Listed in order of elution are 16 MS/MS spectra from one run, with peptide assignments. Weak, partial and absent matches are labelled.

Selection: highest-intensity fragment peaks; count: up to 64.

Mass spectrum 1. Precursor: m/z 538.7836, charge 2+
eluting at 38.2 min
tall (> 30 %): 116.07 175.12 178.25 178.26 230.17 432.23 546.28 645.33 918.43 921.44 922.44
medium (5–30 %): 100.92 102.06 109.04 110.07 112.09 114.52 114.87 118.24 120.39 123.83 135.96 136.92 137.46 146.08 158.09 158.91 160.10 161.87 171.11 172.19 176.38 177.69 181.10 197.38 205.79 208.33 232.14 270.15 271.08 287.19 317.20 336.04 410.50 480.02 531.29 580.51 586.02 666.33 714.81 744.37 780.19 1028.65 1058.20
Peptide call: [+229.1629]-SDNPTASR - fairly high
PTMs: a TMT 6/10/11-plex tag on the N-terminus | Formula: C40[13C]4H74N13[15N]O17 | Share of listed intensity explained: 35% | Neutral mass: 1075.553 Da | Order taken from the database: P4-T5, A6-S7
Peak assignments:
* 112.09 = immonium R-NH3
* 158.09 = y1-NH3
* 175.12 = y1
* 230.17 = intact tag
* 270.15 = internal-PTA
* 317.20 = b1
* 432.23 = b2
* 531.29 = y5
* 546.28 = b3
* 645.33 = y6
* 744.37 = b5

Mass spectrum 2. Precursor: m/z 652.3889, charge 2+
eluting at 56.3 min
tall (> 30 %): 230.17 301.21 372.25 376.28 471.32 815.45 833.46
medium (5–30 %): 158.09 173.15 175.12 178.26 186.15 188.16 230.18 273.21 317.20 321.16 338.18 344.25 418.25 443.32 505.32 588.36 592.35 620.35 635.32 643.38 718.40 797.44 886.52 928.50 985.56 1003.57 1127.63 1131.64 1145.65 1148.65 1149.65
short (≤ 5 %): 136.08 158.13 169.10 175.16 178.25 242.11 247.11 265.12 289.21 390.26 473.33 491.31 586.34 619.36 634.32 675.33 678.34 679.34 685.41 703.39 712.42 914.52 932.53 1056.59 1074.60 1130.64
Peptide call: [+229.1629]-AAVP[+15.9949]QSEK[+229.1629] - medium
Neutral mass: 1302.763 Da
Peak assignments:
* 230.17 = intact tag
* 242.11 = internal-P[+15.9949]Q
* 273.21 = a1
* 301.21 = b1
* 344.25 = a2
* 372.25 = b2
* 376.28 = y1
* 443.32 = a3
* 471.32 = b3
* 505.32 = y2
* 592.35 = y3
* 643.38 = parent-H2O++
* 703.39 = y4-NH3
* 712.42 = b5
* 815.45 = y5-H2O
* 833.46 = y5
* 914.52 = y6-H2O
* 928.50 = b7
* 932.53 = y6
* 985.56 = y7-H2O
* 1003.57 = y7

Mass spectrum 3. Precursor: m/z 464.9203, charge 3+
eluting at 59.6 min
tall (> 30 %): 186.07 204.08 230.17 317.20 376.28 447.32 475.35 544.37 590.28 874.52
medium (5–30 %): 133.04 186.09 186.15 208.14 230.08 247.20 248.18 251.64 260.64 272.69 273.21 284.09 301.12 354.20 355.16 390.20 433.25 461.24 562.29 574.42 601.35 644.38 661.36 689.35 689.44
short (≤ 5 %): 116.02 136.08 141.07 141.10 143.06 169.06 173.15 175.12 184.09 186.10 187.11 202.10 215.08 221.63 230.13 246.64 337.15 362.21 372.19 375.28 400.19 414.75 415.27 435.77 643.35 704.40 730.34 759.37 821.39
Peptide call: [+229.1629]-C[+57.0215]AEVC[+57.0215]PAK[+229.1629] - high
PTMs: a TMT 6/10/11-plex tag on the N-terminus, carbamidomethylation on C1, carbamidomethylation on C5 and a TMT 6/10/11-plex tag on K8 | Formula: C53[13C]8H103N13[15N]2O17S2 | Share of listed intensity explained: 48% | Neutral mass: 1391.739 Da | Order taken from the database: none
Peak assignments:
* 133.04 = immonium C(cam)
* 230.17 = intact tag
* 272.69 = y3++
* 362.21 = a1
* 376.28 = y1
* 390.20 = b1
* 433.25 = a2
* 447.32 = y2
* 461.24 = b2
* 544.37 = y3
* 562.29 = a3
* 590.28 = b3
* 661.36 = a4
* 689.35 = b4
* 704.40 = y4

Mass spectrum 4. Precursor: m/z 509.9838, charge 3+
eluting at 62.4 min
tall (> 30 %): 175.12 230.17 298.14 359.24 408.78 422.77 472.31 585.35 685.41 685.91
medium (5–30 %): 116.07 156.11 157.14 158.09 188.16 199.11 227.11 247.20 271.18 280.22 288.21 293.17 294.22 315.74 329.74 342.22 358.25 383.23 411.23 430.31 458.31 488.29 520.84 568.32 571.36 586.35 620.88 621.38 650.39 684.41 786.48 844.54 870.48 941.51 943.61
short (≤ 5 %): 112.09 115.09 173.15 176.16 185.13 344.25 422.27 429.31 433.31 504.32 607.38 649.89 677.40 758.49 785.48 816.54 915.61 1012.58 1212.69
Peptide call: [+229.1629]-K[+229.1629]AGEVPEAIR - high
PTMs: a TMT 6/10/11-plex tag on the N-terminus and a TMT 6/10/11-plex tag on K1 | Formula: C62[13C]8H120N16[15N]2O19 | Share of listed intensity explained: 68% | Neutral mass: 1526.930 Da | Order taken from the database: none
Peak assignments:
* 112.09 = immonium R-NH3
* 157.14 = internal-AI-CO
* 158.09 = y1-NH3
* 175.12 = y1
* 185.13 = internal-AI
* 199.11 = internal-PE-CO
* 227.11 = internal-PE
* 230.17 = intact tag
* 271.18 = y2-NH3
* 288.21 = y2
* 293.17 = y5++
* 294.22 = b1++
* 298.14 = internal-PEA
* 329.74 = b2++
* 342.22 = y3-NH3
* 358.25 = b3++
* 359.24 = y3
* 411.23 = internal-PEAI
* 422.77 = b4++
* 472.31 = b5++
* 488.29 = y4
* 520.84 = b6++
* 568.32 = y5-NH3
* 585.35 = b7++
* 620.88 = b8++
* 621.38 = b8++ M+1
* 684.41 = y6
* 816.54 = a4
* 844.54 = b4
* 870.48 = y8
* 915.61 = a5
* 941.51 = y9
* 943.61 = b5

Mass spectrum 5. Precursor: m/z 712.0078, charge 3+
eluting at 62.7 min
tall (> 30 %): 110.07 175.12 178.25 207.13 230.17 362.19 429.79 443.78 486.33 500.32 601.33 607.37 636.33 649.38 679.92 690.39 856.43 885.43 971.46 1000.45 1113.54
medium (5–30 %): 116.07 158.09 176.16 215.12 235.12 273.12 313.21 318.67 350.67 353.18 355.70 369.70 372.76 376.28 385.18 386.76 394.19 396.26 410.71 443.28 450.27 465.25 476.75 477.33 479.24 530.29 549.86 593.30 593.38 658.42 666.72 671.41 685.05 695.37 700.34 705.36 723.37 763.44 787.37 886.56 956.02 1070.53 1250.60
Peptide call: [+229.1629]-M[+15.9949]HADSPHLDGQYASFGR - fairly high
PTMs: a TMT 6/10/11-plex tag on the N-terminus and oxidation on M1 | Formula: C89[13C]4H137N26[15N]O29S | Share of listed intensity explained: 36% | Neutral mass: 2133.002 Da | Order taken from the database: M1-D4, G10-G16
Peak assignments:
* 110.07 = immonium H
* 158.09 = y1-NH3
* 175.12 = y1
* 215.12 = y2-NH3
* 230.17 = intact tag
* 350.67 = b4++
* 362.19 = y3-NH3
* 385.18 = b5-H2O++
* 394.19 = b5++
* 450.27 = b2-CH4SO
* 636.33 = b4-CH4SO
* 700.34 = b4
* 723.37 = b5-CH4SO
* 787.37 = b5
* 885.43 = y8
* 1000.45 = y9
* 1113.54 = y10
* 1250.60 = y11

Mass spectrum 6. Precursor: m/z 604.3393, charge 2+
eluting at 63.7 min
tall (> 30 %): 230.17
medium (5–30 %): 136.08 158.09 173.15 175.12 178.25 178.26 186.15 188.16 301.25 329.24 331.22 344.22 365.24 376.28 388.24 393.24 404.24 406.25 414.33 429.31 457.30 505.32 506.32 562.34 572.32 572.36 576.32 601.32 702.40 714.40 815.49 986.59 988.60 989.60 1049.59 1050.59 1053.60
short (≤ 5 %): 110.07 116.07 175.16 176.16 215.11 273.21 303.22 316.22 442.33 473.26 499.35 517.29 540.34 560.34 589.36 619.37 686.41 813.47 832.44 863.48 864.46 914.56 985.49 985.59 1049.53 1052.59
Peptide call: [+229.1629]-NAGQ[+0.9840]IVYGR - low
Neutral mass: 1206.664 Da
Peak assignments:
* 136.08 = immonium Y
* 158.09 = y1-NH3
* 175.12 = y1
* 215.11 = y2-NH3
* 230.17 = intact tag
* 316.22 = a1
* 344.22 = b1
* 601.32 = b4
* 686.41 = a5
* 714.40 = b5
* 813.47 = b6
* 864.46 = y8

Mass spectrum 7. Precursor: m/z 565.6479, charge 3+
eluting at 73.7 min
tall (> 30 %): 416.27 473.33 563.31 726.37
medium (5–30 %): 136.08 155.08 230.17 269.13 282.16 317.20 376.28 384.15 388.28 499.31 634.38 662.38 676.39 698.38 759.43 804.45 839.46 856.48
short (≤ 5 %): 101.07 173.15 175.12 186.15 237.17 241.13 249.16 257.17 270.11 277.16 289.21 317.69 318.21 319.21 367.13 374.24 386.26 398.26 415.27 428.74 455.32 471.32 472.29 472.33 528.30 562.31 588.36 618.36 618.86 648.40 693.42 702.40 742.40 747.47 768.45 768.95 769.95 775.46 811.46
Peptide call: [+229.1629]-SVM[+15.9949]YIPGNN[+0.9840]PK[+229.1629] - high
PTMs: a TMT 6/10/11-plex tag on the N-terminus, oxidation on M3, deamidation on N9 and a TMT 6/10/11-plex tag on K11 | Formula: C70[13C]8H125N15[15N]2O22S | Share of listed intensity explained: 83% | Neutral mass: 1693.922 Da | Order taken from the database: none
Peak assignments:
* 136.08 = immonium Y
* 155.08 = internal-PG
* 230.17 = intact tag
* 237.17 = y2++
* 269.13 = internal-PGN
* 289.21 = a1
* 317.20 = b1
* 376.28 = y1
* 384.15 = internal-PGNN[+0.9840]
* 388.28 = a2
* 398.26 = b2-H2O
* 416.27 = b2
* 428.74 = y6++
* 455.32 = y2-H2O
* 473.33 = y2
* 499.31 = b3-CH4SO
* 563.31 = b3
* 588.36 = y3
* 662.38 = b4-CH4SO
* 698.38 = a4
* 702.40 = y4
* 726.37 = b4
* 742.40 = y5-NH3
* 759.43 = y5
* 775.46 = b5-CH4SO
* 811.46 = a5
* 839.46 = b5
* 856.48 = y6

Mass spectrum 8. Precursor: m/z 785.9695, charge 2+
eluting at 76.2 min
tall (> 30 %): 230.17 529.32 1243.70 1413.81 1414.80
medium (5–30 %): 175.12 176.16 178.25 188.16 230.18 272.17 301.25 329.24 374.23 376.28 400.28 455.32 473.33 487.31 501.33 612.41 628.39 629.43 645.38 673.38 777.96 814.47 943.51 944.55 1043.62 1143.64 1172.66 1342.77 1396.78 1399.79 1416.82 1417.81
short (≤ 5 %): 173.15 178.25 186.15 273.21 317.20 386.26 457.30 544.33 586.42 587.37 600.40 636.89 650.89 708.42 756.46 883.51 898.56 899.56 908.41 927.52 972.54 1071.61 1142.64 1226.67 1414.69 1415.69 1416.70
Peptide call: [+229.1629]-SGLGEPLTNPK[+229.1629] - fairly high
PTMs: a TMT 6/10/11-plex tag on the N-terminus and a TMT 6/10/11-plex tag on K11 | Formula: C64[13C]8H121N15[15N]2O21 | Share of listed intensity explained: 25% | Neutral mass: 1569.924 Da | Order taken from the database: P6-L7
Peak assignments:
* 230.17 = intact tag
* 317.20 = b1
* 374.23 = b2
* 376.28 = y1
* 455.32 = y2-H2O
* 473.33 = y2
* 487.31 = b3
* 544.33 = b4
* 587.37 = y3
* 645.38 = a5
* 673.38 = b5
* 883.51 = b7
* 898.56 = y6
* 899.56 = y6 M+1

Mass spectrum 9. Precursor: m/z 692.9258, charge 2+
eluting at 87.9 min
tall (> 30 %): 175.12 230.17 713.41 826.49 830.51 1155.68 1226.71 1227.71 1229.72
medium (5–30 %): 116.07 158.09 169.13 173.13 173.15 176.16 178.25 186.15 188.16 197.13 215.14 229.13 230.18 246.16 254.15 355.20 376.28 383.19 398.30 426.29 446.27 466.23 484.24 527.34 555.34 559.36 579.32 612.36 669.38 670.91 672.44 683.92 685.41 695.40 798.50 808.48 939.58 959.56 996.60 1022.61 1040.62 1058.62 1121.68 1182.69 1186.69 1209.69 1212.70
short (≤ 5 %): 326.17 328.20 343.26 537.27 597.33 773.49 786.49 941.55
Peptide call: [+229.1629]-PVEGTILTVAR - high
PTMs: a TMT 6/10/11-plex tag on the N-terminus | Formula: C59[13C]4H110N15[15N]O18 | Share of listed intensity explained: 59% | Neutral mass: 1383.837 Da | Order taken from the database: none
Peak assignments:
* 158.09 = y1-NH3
* 175.12 = y1
* 197.13 = internal-TI-H2O
* 215.14 = internal-TI
* 229.13 = y2-NH3
* 230.17 = intact tag
* 246.16 = y2
* 328.20 = y3-NH3
* 398.30 = a2
* 426.29 = b2
* 446.27 = y4
* 527.34 = a3
* 555.34 = b3
* 559.36 = y5
* 612.36 = b4
* 672.44 = y6
* 683.92 = parent-H2O++
* 685.41 = a5
* 695.40 = b5-H2O
* 713.41 = b5
* 773.49 = y7
* 798.50 = a6
* 808.48 = b6-H2O
* 826.49 = b6
* 830.51 = y8
* 939.58 = b7
* 941.55 = y9-H2O
* 959.56 = y9
* 1022.61 = b8-H2O
* 1040.62 = b8
* 1058.62 = y10
* 1121.68 = b9-H2O

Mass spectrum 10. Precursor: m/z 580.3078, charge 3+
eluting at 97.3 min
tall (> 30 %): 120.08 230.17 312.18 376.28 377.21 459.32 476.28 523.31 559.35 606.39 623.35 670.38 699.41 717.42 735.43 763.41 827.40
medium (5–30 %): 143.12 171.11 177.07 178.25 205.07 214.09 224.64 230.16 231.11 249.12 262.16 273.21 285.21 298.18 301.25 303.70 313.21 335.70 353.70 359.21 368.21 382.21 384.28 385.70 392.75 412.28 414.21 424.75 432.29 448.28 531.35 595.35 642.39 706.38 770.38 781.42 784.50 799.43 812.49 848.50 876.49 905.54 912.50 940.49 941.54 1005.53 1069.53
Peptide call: [+229.1629]-M[+31.9898]VFMGLEFM[+15.9949]K[+229.1629] - medium; [+229.1629]-MVFM[+31.9898]GLEFM[+15.9949]K[+229.1629] - very low
The fragments leave the site open.
Neutral mass: 1737.902 Da
Peak assignments (best match):
* 120.08 = immonium F
* 230.16 = y2-CH4SO++
* 230.17 = intact tag
* 262.16 = y2++
* 303.70 = y3-CH4SO++
* 335.70 = y3++
* 376.28 = y1
* 459.32 = y2-CH4SO
* 523.31 = y2
* 606.39 = y3-CH4SO
* 670.38 = y3
* 735.43 = y4-CH4SO
* 770.38 = b4
* 781.42 = y4-H2O
* 799.43 = y4
* 827.40 = b5
* 905.54 = y6-CH4SO
* 912.50 = a6
* 940.49 = b6
* 1069.53 = b7

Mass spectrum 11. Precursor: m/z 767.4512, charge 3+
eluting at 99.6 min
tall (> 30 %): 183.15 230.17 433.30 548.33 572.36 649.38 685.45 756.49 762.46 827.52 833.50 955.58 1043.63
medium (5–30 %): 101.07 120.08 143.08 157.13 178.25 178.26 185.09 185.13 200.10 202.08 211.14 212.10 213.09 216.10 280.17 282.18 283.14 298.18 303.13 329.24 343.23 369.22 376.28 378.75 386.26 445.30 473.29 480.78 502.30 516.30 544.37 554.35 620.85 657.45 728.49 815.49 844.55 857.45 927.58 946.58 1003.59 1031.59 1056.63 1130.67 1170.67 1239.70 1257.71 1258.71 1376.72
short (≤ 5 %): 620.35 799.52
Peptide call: [+229.1629]-VGSVLAAQTNSPIALTDGK[+229.1629] - high
PTMs: a TMT 6/10/11-plex tag on the N-terminus and a TMT 6/10/11-plex tag on K19 | Formula: C95[13C]8H176N24[15N]2O32 | Share of listed intensity explained: 88% | Neutral mass: 2299.332 Da | Order taken from the database: none
Peak assignments:
* 101.07 = immonium Q
* 143.08 = internal-AA
* 157.13 = internal-LA-CO
* 183.15 = internal-PI-CO
* 185.09 = internal-SP
* 185.13 = internal-LA
* 200.10 = internal-AQ
* 202.08 = internal-NS
* 211.14 = internal-PI
* 216.10 = internal-TN
* 230.17 = intact tag
* 280.17 = internal-SPI-H2O
* 282.18 = internal-PIA
* 298.18 = internal-SPI
* 303.13 = internal-TNS
* 329.24 = b1
* 369.22 = internal-SPIA
* 376.28 = y1
* 386.26 = b2
* 433.30 = y2
* 445.30 = a3
* 473.29 = b3
* 544.37 = a4
* 548.33 = y3
* 554.35 = b4-H2O
* 572.36 = b4
* 649.38 = y4
* 657.45 = a5
* 685.45 = b5
* 728.49 = a6
* 756.49 = b6
* 762.46 = y5
* 799.52 = a7
* 815.49 = y6-H2O
* 827.52 = b7
* 833.50 = y6
* 927.58 = a8
* 946.58 = y7
* 955.58 = b8
* 1043.63 = y8
* 1056.63 = b9
* 1130.67 = y9
* 1170.67 = b10
* 1239.70 = b11-H2O
* 1257.71 = b11
* 1258.71 = b11 M+1

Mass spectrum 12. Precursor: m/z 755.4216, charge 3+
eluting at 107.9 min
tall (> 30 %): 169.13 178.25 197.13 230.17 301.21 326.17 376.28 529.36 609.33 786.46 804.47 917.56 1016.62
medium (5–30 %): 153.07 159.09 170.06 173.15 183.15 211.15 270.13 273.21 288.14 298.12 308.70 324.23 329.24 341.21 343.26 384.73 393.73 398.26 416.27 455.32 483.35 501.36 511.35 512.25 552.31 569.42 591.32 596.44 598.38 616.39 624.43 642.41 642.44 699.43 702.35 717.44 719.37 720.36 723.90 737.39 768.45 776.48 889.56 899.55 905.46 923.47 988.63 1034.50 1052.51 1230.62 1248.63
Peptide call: unassigned
Neutral mass: 2263.243 Da

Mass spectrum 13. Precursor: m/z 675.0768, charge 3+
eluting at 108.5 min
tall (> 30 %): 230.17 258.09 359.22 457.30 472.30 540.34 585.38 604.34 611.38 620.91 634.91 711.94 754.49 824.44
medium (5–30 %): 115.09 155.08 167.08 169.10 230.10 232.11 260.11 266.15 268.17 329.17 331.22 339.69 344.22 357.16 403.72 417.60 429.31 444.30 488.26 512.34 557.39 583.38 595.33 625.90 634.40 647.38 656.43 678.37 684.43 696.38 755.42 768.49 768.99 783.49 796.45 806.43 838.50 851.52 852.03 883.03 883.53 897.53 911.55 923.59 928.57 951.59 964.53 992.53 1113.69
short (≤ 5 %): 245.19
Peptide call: [+229.1629]-EILPTQK[+229.1629]PGLPC[+57.0215]VL - high
PTMs: a TMT 6/10/11-plex tag on the N-terminus, a TMT 6/10/11-plex tag on K7 and carbamidomethylation on C12 | Formula: C87[13C]8H161N19[15N]2O24S | Share of listed intensity explained: 41% | Neutral mass: 2022.209 Da | Order taken from the database: P4-T5, P8-G9, P11-L14
Peak assignments:
* 230.17 = intact tag
* 268.17 = internal-PGL
* 331.22 = a1
* 357.16 = internal-PC[+57.0215]V
* 359.22 = b1
* 444.30 = a2
* 472.30 = b2
* 488.26 = y4
* 512.34 = internal-K[+229.1629]PG
* 557.39 = a3
* 583.38 = internal-QK[+229.1629]P
* 585.38 = b3
* 625.90 = b7-H2O++
* 634.91 = b7++
* 684.43 = internal-PTQK[+229.1629]
* 711.94 = b9++
* 755.42 = y7
* 768.49 = b10++
* 768.99 = b10++ M+1
* 783.49 = b5
* 838.50 = internal-PTQK[+229.1629]PG
* 911.55 = b6

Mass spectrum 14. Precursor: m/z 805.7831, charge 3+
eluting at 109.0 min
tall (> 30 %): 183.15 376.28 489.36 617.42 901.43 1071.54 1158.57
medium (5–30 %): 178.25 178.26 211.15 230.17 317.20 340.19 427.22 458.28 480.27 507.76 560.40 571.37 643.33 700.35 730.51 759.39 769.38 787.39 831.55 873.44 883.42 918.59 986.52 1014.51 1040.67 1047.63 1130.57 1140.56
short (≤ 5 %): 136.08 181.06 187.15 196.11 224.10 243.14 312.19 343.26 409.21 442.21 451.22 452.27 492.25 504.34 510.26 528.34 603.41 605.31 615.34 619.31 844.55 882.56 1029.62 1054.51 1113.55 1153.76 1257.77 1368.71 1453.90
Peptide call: [+229.1629]-SYYGSNLGSPLESTIGALK[+229.1629] - high
PTMs: a TMT 6/10/11-plex tag on the N-terminus and a TMT 6/10/11-plex tag on K19 | Formula: C103[13C]8H177N23[15N]2O34 | Share of listed intensity explained: 85% | Neutral mass: 2414.327 Da | Order taken from the database: P10-L11
Peak assignments:
* 136.08 = immonium Y
* 183.15 = internal-PL-CO
* 211.15 = internal-PL
* 230.17 = intact tag
* 243.14 = internal-LE
* 317.20 = b1
* 340.19 = internal-PLE
* 376.28 = y1
* 427.22 = internal-SPLE
* 452.27 = a2
* 480.27 = b2
* 489.36 = y2
* 560.40 = y3
* 615.34 = a3
* 617.42 = y4
* 643.33 = b3
* 700.35 = b4
* 730.51 = y5
* 759.39 = a5
* 769.38 = b5-H2O
* 787.39 = b5
* 831.55 = y6
* 873.44 = a6
* 883.42 = b6-H2O
* 901.43 = b6
* 918.59 = y7
* 986.52 = a7
* 1014.51 = b7
* 1029.62 = y8-H2O
* 1047.63 = y8
* 1054.51 = b8-NH3
* 1071.54 = b8
* 1130.57 = a9
* 1140.56 = b9-H2O
* 1158.57 = b9
* 1257.77 = y10
* 1368.71 = b11

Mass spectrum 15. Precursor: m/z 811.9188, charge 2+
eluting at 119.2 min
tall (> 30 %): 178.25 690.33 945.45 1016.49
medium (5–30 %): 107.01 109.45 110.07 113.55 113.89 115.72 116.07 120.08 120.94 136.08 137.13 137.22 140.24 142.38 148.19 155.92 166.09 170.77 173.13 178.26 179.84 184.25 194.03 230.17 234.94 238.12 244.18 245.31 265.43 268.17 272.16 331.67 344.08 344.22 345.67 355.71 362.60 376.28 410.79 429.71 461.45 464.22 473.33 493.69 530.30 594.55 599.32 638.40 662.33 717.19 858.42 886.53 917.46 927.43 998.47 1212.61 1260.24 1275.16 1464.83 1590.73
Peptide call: [+229.1629]-NWC[+57.0215]PASAITVAGF - high
PTMs: a TMT 6/10/11-plex tag on the N-terminus and carbamidomethylation on C3 | Formula: C71[13C]4H112N17[15N]O20S | Share of listed intensity explained: 42% | Neutral mass: 1621.823 Da | Order taken from the database: P4-A5, I8-G12
Peak assignments:
* 120.08 = immonium F
* 166.09 = y1
* 230.17 = intact tag
* 272.16 = internal-SAI
* 344.22 = b1
* 530.30 = b2
* 662.33 = a3
* 690.33 = b3
* 858.42 = b5
* 917.46 = a6
* 927.43 = b6-H2O
* 945.45 = b6
* 998.47 = b7-H2O
* 1016.49 = b7
* 1212.61 = b9-H2O

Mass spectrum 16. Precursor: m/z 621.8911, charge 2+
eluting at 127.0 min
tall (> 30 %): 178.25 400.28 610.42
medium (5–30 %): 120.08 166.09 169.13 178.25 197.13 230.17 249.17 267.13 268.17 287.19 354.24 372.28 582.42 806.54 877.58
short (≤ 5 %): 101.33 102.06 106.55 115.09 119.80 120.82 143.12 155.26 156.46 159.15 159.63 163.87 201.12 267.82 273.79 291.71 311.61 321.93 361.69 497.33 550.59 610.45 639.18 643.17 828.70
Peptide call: [+229.1629]-GIPLPVAVTF - high
PTMs: a TMT 6/10/11-plex tag on the N-terminus | Formula: C58[13C]4H100N11[15N]O14 | Share of listed intensity explained: 64% | Neutral mass: 1241.768 Da | Order taken from the database: P5-V6
Peak assignments:
* 120.08 = immonium F
* 166.09 = y1
* 169.13 = internal-PV-CO
* 197.13 = internal-PV
* 201.12 = internal-VT
* 230.17 = intact tag
* 267.13 = y2
* 268.17 = internal-PVA
* 287.19 = b1
* 372.28 = a2
* 400.28 = b2
* 497.33 = b3
* 582.42 = a4
* 610.42 = b4
* 806.54 = b6
* 877.58 = b7

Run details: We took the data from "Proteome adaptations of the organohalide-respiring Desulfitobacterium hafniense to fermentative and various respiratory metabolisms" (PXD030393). The sample analysed here came from Desulfitobacterium hafniense DCB-2. The sample: strain: DCB-2; material: cells; extract: OFF-Gel peptide fraction; fraction: 07. The peptides result from digestion with trypsin. Spectra were acquired by HCD fragmentation; the instrument was Orbitrap Fusion Lumos.